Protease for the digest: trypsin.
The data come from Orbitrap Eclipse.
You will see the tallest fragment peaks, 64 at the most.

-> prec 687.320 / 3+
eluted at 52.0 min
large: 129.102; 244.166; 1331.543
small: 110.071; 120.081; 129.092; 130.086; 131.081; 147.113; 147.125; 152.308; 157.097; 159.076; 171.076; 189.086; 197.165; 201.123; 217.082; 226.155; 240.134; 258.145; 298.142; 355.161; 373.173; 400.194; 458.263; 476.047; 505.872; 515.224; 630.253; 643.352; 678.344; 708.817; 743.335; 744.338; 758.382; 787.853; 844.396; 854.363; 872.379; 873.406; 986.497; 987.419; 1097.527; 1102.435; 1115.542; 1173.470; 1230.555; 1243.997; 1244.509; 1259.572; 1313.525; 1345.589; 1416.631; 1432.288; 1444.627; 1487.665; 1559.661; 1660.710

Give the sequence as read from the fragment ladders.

Since the precursor at m/z 687.320 has charge 3+, its neutral mass is 2058.938 Da.

y ladder, read from the C-terminal end, beginning with water plus a proton (19.018):
y1 147.113: +128.095 = K
y2 244.166: +97.053 = P
y 643.352: +399.186 = a gap, not read here
y 758.382: +115.030 = D
y 873.406: +115.024 = D
y 986.497: +113.091 = L/I
y 1115.542: +129.045 = E
y 1230.555: +115.013 = D
y 1345.589: +115.034 = D
y 1416.631: +71.042 = A
y 1487.665: +71.034 = A
Between the last y ion and the whole peptide (MH+): 572.28 = a gap, not read here

Stepping through the b ions from the N-terminus, beginning from a proton (1.007):
b 157.097: +156.090 = a gap that may be R, or G + V (this step gives no order)
b 258.145: +101.048 = T
b 373.173: +115.028 = D

Joining the ladders at b 373.173 and y 1487.665: 200.11 = a gap that may be L/I + S, or T + V (this step gives no order)

Together the steps give [156.090 Da]TD[200.11 Da]AADDELDD[399.186 Da]PK, with each open stretch written as its mass. Leu and Ile weigh the same, so both are written L.

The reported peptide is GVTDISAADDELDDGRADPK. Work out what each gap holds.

GV weighs 156.090, for the gap of 156.090.
IS weighs 200.116, for the gap of 200.11.
GRAD weighs 399.187, for the gap of 399.186.
Calculated mass 2058.934 Da; observed 2058.938 Da.

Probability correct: 99%
Ion assignments:
ion	m/z
a2	129.102
y1-NH3	130.086
int(SA-CO)	131.081
y1	147.113
b2	157.097
int(SA)	159.076
int(TD-CO)	189.086
int(VT)	201.123
int(TD)	217.082
y2-H2O	226.155
b3-H2O	240.134
y2	244.166
b3	258.145
b4-H2O	355.161
b4	373.173
int(DGRA)	400.194
y6	643.352
y13^2	708.817
y14^2	744.338
y7	758.382
y15^2	787.853
y16^2	844.396
y8	873.406
y9	986.497
y10-H2O	1097.527
y10	1115.542
y11	1230.555
y12	1345.589
y13	1416.631
y14	1487.665